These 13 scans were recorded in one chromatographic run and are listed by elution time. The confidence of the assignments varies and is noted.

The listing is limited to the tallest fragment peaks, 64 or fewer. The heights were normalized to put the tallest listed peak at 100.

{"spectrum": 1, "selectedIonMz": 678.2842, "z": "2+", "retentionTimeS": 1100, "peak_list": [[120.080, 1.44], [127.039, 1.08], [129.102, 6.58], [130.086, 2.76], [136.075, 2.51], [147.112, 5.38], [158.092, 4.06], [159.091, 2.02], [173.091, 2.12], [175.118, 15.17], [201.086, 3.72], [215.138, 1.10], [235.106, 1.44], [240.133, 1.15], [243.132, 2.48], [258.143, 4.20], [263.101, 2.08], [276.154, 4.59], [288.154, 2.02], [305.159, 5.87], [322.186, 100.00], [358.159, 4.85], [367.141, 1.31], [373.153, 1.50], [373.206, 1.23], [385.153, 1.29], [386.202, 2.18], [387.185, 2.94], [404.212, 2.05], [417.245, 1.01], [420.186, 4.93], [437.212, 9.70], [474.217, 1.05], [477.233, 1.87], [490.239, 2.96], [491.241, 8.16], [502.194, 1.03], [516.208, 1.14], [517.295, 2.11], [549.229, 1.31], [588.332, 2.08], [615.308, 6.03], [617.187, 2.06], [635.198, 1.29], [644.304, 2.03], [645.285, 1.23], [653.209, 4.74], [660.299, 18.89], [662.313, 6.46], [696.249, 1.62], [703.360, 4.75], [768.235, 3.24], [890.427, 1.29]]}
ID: AEANDQDAIQEK and an aluminium ion in place of three protons (+23.958 Da), position not fixed by the fragments (high, 90%)
Taxon: Mus musculus
Annotated peaks: 129.102 (y(1)-H2O) | 130.086 (y(1)-NH3) | 147.112 (y(1)) | 173.091 (a(2)) | 201.086 (b(2)) | 258.143 (y(2)-H2O) | 276.154 (y(2)) | 386.202 (y(3)-H2O) | 387.185 (y(3)-NH3) | 404.212 (y(3)) | 517.295 (y(4)) | 588.332 (y(5)) | 635.198 (b(6)-H2O) | 653.209 (b(6)) | 703.360 (y(6)) | 768.235 (b(7))

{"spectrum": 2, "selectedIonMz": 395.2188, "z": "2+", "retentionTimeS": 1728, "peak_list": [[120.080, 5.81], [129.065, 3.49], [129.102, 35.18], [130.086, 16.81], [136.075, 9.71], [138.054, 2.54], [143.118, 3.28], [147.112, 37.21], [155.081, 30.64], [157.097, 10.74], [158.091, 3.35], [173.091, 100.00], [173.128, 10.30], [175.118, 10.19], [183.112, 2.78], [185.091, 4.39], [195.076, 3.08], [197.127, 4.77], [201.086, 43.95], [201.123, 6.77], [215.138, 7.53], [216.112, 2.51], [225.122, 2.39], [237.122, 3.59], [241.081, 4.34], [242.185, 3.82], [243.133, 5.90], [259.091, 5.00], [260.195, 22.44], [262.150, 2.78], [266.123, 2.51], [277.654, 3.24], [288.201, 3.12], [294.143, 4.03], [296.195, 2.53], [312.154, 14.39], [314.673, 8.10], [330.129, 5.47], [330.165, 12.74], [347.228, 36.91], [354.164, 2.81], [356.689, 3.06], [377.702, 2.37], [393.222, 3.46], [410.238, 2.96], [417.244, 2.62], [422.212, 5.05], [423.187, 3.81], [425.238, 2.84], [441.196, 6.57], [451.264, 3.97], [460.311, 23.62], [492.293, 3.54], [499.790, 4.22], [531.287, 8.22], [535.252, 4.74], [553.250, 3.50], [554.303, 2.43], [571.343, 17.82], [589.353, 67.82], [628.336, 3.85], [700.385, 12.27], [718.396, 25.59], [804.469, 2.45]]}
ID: AEELSLK (very high, 99%)
Calculated mass: 788.4280 Da; Taxon: Mus musculus
Annotated peaks: 129.102 (y(1)-H2O) | 130.086 (y(1)-NH3) | 147.112 (y(1)) | 173.091 (a(2)) | 173.128 (LS-CO internal) | 183.112 (LS-H2O internal) | 201.086 (b(2)) | 201.123 (LS internal) | 215.138 (EL-CO internal) | 225.122 (EL-H2O internal) | 241.081 (EE-H2O internal) | 242.185 (y(2)-H2O) | 243.133 (EL internal) | 259.091 (EE internal) | 260.195 (y(2)) | 312.154 (ELS-H2O internal) | 330.129 (b(3)) | 330.165 (ELS internal) | 347.228 (y(3)) | 460.311 (y(4)) | 571.343 (y(5)-H2O) | 589.353 (y(5)) | 700.385 (y(6)-H2O) | 718.396 (y(6))

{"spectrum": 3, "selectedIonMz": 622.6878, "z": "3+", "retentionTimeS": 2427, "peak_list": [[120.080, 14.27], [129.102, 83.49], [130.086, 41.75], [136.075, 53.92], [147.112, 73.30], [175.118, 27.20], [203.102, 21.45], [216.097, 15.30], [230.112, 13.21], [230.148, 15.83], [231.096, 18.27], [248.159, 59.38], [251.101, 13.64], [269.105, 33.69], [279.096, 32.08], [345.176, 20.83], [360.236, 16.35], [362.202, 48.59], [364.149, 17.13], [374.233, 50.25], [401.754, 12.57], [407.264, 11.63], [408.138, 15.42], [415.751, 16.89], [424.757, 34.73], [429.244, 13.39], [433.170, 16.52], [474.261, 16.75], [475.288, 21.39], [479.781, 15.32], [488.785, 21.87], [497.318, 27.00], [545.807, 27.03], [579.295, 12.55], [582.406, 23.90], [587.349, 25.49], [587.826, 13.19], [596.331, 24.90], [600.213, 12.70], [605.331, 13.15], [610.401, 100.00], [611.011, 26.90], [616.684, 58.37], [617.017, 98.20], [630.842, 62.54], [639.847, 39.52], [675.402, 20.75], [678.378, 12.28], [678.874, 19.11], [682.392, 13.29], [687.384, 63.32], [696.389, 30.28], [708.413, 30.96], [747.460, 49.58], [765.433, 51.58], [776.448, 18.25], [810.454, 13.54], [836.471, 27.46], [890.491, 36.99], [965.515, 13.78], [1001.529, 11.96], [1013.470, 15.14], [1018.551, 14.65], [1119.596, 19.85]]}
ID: RVQLLHTQNTSLINTK (very high, 99%)
Calculated mass: 1865.0483 Da
Annotated peaks: 120.080 (b(2)-NH3²⁺) | 129.102 (y(1)-H2O) | 130.086 (y(1)-NH3) | 147.112 (y(1)) | 216.097 (NT internal) | 230.112 (TQ internal) | 230.148 (y(2)-H2O) | 248.159 (y(2)) | 345.176 (y(3)-NH3) | 362.202 (y(3)) | 374.233 (b(6)²⁺) | 415.751 (b(7)-H2O²⁺) | 424.757 (b(7)²⁺) | 475.288 (y(4)) | 479.781 (b(8)-H2O²⁺) | 488.785 (b(8)²⁺) | 497.318 (b(4)) | 545.807 (b(9)²⁺) | 582.406 (a(5)) | 596.331 (b(10)²⁺) | 610.401 (b(5)) | 616.684 (p-H2O³⁺) | 617.017 (p-NH3³⁺) | 630.842 (b(11)-H2O²⁺) | 639.847 (b(11)²⁺) | 675.402 (y(6)) | 687.384 (b(12)-H2O²⁺) | 696.389 (b(12)²⁺) | 747.460 (b(6)) | 776.448 (y(7)) | 890.491 (y(8)) | 1001.529 (y(9)-NH3) | 1018.551 (y(9)) | 1119.596 (y(10))

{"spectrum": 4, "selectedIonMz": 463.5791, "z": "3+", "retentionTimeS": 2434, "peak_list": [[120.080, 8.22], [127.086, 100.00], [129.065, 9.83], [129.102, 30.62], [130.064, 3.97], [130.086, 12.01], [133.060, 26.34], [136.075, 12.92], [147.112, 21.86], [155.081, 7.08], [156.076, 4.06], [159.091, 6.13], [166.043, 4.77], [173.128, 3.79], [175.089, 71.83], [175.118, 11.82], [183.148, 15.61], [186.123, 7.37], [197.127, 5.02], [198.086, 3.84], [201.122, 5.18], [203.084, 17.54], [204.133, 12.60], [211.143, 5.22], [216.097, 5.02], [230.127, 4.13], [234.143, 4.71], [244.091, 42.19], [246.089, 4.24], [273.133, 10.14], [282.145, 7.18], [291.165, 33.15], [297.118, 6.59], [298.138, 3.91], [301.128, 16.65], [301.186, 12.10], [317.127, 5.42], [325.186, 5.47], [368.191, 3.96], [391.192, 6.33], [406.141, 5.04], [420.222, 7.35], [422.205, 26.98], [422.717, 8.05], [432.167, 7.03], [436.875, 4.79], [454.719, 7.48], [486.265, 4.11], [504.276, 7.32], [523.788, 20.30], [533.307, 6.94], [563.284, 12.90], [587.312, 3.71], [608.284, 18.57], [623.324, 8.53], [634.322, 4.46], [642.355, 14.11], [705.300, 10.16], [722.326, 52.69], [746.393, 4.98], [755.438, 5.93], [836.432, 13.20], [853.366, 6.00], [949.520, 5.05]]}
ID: N(deam)QVPINVHANPGK (moderate, 65%); or NQ(deam)VPINVHANPGK (very low, 30%)
Taxon: Mus musculus
Annotated peaks (top candidate): 129.102 (y(1)-H2O) | 130.086 (y(1)-NH3) | 147.112 (y(1)) | 186.123 (y(2)-H2O) | 204.133 (y(2)) | 216.097 (a(2)) | 244.091 (b(2)) | 301.186 (y(3)) | 325.186 (QVP internal) | 422.205 (b(4)-H2O) | 486.265 (y(5)) | 523.788 (y(10)²⁺) | 623.324 (y(6)) | 836.432 (y(8)) | 949.520 (y(9))

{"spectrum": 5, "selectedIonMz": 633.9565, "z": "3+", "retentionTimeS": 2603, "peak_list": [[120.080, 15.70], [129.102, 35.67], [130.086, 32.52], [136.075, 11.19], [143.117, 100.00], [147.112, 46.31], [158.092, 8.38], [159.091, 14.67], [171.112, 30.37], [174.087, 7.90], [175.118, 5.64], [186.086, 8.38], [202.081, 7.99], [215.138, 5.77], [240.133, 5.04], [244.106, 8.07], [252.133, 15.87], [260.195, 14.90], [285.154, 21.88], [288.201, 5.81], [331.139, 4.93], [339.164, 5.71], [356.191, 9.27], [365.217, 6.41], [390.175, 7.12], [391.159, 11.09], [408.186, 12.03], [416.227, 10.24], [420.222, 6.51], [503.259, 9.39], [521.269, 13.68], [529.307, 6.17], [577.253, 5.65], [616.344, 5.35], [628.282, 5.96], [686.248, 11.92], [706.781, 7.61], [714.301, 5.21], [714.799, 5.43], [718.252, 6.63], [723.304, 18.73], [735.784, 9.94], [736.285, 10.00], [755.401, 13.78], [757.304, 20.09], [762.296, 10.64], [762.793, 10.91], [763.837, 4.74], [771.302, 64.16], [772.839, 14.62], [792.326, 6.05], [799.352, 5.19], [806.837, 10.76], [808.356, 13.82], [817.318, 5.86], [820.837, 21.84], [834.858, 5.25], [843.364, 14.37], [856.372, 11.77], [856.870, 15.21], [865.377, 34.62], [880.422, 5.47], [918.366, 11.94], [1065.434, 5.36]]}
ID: AVNAVGTSENSQESEVIK, carrying a calcium ion in place of two protons (+37.947 Da) at an undetermined site (low, 40%); or other (low, 60%)
Annotated peaks: 129.102 (y(1)-H2O) | 130.086 (y(1)-NH3) | 143.117 (a(2)) | 147.112 (y(1)) | 158.092 (NA-CO internal) | 171.112 (b(2)) | 174.087 (NS-CO internal) | 186.086 (NA internal) | 202.081 (NS internal) | 260.195 (y(2)) | 285.154 (b(3)) | 339.164 (b(4)-NH3) | 356.191 (b(4)) | 577.253 (y(16)³⁺) | 628.282 (p-NH3³⁺) | 714.301 (y(13)-H2O²⁺) | 714.799 (y(13)-H2O²⁺+i) | 723.304 (y(13)²⁺) | 763.837 (y(14)-H2O²⁺) | 772.839 (y(14)²⁺) | 799.352 (y(15)-H2O²⁺) | 808.356 (y(15)²⁺) | 856.372 (y(16)-H2O²⁺) | 856.870 (y(16)-NH3²⁺) | 865.377 (y(16)²⁺)

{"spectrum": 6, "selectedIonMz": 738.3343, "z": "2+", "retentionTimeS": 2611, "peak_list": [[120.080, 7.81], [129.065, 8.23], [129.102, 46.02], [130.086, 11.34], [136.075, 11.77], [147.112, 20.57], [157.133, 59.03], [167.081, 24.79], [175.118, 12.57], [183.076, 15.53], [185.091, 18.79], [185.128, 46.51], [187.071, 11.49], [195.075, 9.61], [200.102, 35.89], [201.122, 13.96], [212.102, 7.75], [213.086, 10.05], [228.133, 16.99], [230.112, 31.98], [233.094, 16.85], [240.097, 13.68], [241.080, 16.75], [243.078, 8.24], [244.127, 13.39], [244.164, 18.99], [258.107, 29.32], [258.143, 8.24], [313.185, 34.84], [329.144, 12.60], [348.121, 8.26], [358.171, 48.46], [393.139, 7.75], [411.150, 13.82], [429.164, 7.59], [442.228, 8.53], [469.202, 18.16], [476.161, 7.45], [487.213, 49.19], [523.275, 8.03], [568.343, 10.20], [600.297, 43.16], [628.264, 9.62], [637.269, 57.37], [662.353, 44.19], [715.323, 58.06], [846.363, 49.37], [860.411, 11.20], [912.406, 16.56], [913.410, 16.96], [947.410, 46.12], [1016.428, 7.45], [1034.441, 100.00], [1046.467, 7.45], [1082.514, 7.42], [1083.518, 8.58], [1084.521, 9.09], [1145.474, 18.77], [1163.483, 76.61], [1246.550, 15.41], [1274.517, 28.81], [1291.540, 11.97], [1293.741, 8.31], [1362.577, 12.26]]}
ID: LAQESTMDIEND(-h2o)K (high, 90%)
Calculated mass: 1474.6610 Da
Annotated peaks: 129.102 (y(1)-H2O) | 130.086 (y(1)-NH3) | 147.112 (y(1)) | 157.133 (a(2)) | 185.128 (b(2)) | 200.102 (AQ internal) | 230.112 (QE-CO internal) | 233.094 (TM internal) | 240.097 (QE-H2O internal) | 244.127 (y(2)) | 258.107 (QE internal) | 313.185 (b(3)) | 329.144 (AQE internal) | 348.121 (TMD internal) | 358.171 (y(3)) | 442.228 (b(4)) | 469.202 (y(4)-H2O) | 487.213 (y(4)) | 600.297 (y(5)) | 637.269 (y(11)-H2O²⁺) | 715.323 (y(6)) | 846.363 (y(7)) | 947.410 (y(8)) | 1016.428 (y(9)-H2O) | 1034.441 (y(9)) | 1145.474 (y(10)-H2O) | 1163.483 (y(10)) | 1274.517 (y(11)-NH3) | 1291.540 (y(11)) | 1362.577 (y(12))

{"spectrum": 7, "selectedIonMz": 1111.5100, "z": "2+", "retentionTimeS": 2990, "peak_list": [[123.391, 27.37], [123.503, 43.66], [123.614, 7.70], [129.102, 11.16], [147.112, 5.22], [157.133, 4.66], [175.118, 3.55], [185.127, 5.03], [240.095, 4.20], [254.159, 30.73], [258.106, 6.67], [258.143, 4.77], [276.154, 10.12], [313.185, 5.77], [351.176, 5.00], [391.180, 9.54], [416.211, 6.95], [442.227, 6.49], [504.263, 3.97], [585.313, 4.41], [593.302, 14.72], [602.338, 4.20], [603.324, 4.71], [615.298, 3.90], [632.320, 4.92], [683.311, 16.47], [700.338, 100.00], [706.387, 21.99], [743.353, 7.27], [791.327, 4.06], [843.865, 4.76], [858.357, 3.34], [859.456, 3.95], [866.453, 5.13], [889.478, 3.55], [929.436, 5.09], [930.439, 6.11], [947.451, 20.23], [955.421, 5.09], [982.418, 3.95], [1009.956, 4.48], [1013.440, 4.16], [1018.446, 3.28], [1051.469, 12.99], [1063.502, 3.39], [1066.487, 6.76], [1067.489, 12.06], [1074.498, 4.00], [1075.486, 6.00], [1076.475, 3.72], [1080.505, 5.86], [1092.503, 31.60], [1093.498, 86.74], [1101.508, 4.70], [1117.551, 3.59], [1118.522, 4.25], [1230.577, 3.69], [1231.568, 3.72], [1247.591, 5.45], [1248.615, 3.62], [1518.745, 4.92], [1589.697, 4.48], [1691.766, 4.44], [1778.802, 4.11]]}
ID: LAQESTMDVENDKQ(deam)QLDEK (low, 45%); or LAQESTMDVENDKQQLDEK selected as M+1 (very low, 20%); or LAQESTMDVEN(deam)DKQQLDEK (very low, 10%); or LAQESTMDVENDKQQ(deam)LDEK (very low, 10%); or other (very low, 15%)
Taxon: Mus musculus
Annotated peaks (top candidate): 129.102 (y(1)-H2O) | 147.112 (y(1)) | 157.133 (a(2)) | 185.127 (b(2)) | 258.143 (y(2)-H2O) | 276.154 (y(2)) | 313.185 (b(3)) | 391.180 (y(3)) | 442.227 (b(4)) | 504.263 (y(4)) | 615.298 (y(5)-NH3) | 632.320 (y(5)) | 743.353 (y(6)-H2O) | 858.357 (b(8)-H2O) | 955.421 (y(16)²⁺) | 1101.508 (y(9)-NH3) | 1118.522 (y(9))

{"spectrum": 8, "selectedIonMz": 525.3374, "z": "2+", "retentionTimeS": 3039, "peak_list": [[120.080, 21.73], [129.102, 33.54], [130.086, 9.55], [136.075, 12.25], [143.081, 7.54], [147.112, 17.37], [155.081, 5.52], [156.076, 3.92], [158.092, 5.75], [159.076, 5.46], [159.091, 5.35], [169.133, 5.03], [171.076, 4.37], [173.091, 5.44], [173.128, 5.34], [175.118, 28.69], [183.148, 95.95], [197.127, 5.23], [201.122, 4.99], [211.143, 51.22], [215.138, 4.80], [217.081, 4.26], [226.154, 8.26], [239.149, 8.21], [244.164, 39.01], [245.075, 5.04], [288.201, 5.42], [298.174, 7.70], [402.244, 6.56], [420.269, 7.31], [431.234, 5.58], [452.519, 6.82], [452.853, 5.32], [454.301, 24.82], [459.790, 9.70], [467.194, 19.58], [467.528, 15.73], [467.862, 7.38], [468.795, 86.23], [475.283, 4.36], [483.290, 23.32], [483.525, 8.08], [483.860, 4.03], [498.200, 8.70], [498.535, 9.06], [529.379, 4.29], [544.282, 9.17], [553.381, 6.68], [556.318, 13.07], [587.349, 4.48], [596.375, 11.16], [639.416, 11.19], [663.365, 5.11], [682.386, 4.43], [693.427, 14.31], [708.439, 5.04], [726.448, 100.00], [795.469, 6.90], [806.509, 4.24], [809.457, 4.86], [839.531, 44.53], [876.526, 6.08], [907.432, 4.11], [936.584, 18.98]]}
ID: IPISGKPLPK (very high, 99%)
Calculated mass: 1048.6645 Da; Taxon: Mus musculus
Annotated peaks: 129.102 (y(1)-H2O) | 130.086 (y(1)-NH3) | 147.112 (y(1)) | 173.128 (IS-CO internal) | 183.148 (a(2)) | 201.122 (IS internal) | 211.143 (b(2)) | 226.154 (y(2)-H2O) | 244.164 (y(2)) | 298.174 (PIS internal) | 420.269 (y(8)²⁺) | 454.301 (y(4)) | 459.790 (y(9)-H2O²⁺) | 468.795 (y(9)²⁺) | 483.290 (PISGK internal) | 596.375 (b(6)) | 639.416 (y(6)) | 693.427 (b(7)) | 708.439 (y(7)-H2O) | 726.448 (y(7)) | 806.509 (b(8)) | 839.531 (y(8)) | 936.584 (y(9))

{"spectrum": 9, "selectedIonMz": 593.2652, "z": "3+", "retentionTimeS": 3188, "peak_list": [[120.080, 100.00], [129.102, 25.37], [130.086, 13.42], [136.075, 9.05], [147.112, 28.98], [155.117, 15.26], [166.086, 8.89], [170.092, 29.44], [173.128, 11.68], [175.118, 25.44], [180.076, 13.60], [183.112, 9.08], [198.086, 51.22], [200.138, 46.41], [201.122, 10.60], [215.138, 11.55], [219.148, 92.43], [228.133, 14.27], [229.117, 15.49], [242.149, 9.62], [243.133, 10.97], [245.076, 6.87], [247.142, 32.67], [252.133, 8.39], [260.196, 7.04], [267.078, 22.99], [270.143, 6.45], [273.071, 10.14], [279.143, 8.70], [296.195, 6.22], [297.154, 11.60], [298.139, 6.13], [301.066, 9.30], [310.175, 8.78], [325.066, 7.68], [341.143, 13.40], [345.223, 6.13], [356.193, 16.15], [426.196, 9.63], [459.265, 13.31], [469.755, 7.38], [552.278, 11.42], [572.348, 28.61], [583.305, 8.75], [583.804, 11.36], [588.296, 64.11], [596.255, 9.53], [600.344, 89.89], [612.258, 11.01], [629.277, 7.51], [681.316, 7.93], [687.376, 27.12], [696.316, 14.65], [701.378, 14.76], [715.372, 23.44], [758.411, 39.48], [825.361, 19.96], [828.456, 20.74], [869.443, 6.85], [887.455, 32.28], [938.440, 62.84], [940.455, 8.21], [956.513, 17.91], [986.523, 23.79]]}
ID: no reliable match

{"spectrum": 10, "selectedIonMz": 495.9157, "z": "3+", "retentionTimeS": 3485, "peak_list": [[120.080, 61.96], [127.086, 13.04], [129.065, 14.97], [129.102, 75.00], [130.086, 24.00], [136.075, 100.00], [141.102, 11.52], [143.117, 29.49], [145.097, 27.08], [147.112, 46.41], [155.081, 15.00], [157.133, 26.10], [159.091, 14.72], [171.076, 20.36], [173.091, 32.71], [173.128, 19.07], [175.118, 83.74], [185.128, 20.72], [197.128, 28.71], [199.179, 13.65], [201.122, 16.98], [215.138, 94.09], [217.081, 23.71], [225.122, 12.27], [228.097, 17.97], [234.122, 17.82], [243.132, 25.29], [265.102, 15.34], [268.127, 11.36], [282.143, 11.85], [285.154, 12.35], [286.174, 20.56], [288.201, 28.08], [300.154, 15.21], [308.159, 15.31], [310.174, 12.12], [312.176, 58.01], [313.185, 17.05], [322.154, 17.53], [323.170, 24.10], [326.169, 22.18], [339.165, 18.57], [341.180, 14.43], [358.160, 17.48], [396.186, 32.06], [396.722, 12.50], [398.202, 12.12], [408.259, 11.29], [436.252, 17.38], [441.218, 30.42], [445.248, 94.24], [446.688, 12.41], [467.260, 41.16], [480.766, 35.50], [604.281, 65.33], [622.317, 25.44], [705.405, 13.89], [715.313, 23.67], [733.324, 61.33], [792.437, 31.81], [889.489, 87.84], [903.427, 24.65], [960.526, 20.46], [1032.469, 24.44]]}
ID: ST(-h2o)GLIEGLEYEHR (low, 50%); or S(-h2o)TGLIEGLEYEHR (low, 40%)
Taxon: Mus musculus
Annotated peaks (top candidate): 136.075 (imm Y) | 171.076 (b(2)) | 175.118 (y(1)) | 228.097 (b(3)) | 282.143 (IEG-H2O internal) | 300.154 (IEG internal) | 312.176 (y(2)) | 313.185 (a(4)) | 323.170 (b(4)-H2O) | 341.180 (b(4)) | 358.160 (y(5)-H2O²⁺) | 436.252 (b(5)-H2O) | 441.218 (y(3)) | 604.281 (y(4)) | 622.317 (b(7)-H2O) | 715.313 (y(5)-H2O) | 733.324 (y(5)) | 903.427 (y(7)) | 1032.469 (y(8))

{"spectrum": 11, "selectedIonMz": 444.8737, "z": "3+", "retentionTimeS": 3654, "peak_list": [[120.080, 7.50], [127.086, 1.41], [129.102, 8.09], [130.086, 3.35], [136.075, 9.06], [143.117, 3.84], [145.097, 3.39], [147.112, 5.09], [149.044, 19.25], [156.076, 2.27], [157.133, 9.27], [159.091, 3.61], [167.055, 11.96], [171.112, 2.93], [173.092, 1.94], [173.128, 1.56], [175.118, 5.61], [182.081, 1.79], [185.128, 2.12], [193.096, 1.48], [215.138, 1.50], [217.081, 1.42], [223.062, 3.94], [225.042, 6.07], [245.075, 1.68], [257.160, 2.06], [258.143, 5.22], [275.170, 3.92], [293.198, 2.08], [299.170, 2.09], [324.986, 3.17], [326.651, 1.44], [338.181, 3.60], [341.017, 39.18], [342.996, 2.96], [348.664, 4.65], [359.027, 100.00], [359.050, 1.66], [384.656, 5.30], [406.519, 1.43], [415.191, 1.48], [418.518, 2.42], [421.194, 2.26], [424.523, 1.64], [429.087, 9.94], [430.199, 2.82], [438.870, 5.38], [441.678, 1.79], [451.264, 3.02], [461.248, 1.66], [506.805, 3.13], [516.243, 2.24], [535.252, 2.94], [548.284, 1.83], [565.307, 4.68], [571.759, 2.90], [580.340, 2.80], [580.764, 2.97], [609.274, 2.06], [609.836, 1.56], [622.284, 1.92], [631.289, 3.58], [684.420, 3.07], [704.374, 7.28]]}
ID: ATEILSDNIYR + a calcium ion in place of two protons (+37.947 Da) (site open) (low, 40%); or other (low, 60%)
Annotated peaks: 136.075 (imm Y) | 145.097 (a(2)) | 173.092 (b(2)) | 175.118 (y(1)) | 338.181 (y(2)) | 421.194 (y(10)³⁺) | 438.870 (p-H2O³⁺) | 451.264 (y(3)) | 516.243 (y(8)²⁺) | 548.284 (y(4)-NH3) | 565.307 (y(4)) | 571.759 (y(9)-H2O²⁺) | 580.764 (y(9)²⁺) | 622.284 (y(10)-H2O²⁺) | 631.289 (y(10)²⁺)

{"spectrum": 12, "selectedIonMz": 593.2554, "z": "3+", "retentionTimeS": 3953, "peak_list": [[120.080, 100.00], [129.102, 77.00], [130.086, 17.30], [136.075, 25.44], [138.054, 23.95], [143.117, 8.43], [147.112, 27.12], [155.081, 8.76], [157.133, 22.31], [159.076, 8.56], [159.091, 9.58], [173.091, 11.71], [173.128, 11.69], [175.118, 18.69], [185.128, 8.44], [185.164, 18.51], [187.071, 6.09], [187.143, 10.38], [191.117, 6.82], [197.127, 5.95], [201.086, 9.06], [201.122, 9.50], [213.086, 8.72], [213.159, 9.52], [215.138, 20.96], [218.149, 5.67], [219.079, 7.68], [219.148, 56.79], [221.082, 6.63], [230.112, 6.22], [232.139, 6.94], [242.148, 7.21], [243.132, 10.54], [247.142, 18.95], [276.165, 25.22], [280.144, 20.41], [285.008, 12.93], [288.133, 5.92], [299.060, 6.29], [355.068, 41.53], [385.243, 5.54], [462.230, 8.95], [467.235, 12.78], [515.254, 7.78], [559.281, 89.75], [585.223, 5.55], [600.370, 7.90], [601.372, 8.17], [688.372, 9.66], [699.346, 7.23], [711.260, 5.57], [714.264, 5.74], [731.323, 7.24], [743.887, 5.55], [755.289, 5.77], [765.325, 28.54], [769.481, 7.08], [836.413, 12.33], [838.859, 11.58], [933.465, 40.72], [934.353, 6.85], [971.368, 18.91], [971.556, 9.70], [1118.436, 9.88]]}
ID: VFAENEYGIGDPGETR plus an aluminium ion in place of three protons (+23.958 Da), site not determined (high, 90%)
Taxon: Mus musculus
Annotated peaks: 120.080 (imm F) | 136.075 (imm Y) | 175.118 (y(1)) | 219.148 (a(2)) | 247.142 (b(2)) | 276.165 (y(2)) | 280.144 (y(5)²⁺) | 462.230 (y(4)) | 559.281 (y(5)) | 585.223 (b(5)) | 714.264 (b(6)) | 731.323 (y(7)) | 934.353 (b(8))

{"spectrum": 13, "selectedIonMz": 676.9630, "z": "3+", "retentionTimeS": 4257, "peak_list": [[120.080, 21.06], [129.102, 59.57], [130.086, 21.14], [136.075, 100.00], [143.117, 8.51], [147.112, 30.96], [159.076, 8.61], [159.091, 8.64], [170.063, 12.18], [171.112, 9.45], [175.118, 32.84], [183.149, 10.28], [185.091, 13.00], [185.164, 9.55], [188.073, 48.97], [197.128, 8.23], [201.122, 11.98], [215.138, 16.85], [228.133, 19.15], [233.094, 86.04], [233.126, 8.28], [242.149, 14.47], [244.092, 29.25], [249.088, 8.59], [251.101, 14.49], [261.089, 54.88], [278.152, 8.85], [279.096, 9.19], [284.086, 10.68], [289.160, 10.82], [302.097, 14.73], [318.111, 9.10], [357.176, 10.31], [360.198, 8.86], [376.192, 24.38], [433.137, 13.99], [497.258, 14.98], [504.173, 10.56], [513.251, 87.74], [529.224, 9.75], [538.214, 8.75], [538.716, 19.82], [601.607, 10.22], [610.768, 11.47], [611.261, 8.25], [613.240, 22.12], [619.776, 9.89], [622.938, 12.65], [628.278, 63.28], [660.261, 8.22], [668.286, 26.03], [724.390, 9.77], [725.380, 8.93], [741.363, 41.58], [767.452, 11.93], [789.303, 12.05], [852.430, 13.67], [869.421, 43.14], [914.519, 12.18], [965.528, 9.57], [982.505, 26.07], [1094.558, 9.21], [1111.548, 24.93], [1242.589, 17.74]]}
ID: MEGDLNEM(ox)EIQLN(-nh3)HSNR (low, 45%); or MEGDLNEM(ox)EIQ(-nh3)LNHSNR (very low, 20%); or other (very low, 35%)
Annotated peaks (top candidate): 175.118 (y(1)) | 233.094 (a(2)) | 261.089 (b(2)) | 284.086 (EGD-H2O internal) | 289.160 (y(2)) | 302.097 (EGD internal) | 318.111 (b(3)) | 357.176 (LNE internal) | 376.192 (y(3)) | 433.137 (b(4)) | 513.251 (y(4)) | 660.261 (b(6)) | 789.303 (b(7))

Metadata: Species sampled: Mus musculus. Experimental condition: strain: C57BL/6J; material: quadriceps muscle; extract: multiplexed kinase inhibitor bead enrichment. The digest was prepared with trypsin. Peptides were fragmented with HCD and the spectra were recorded on Q Exactive HF.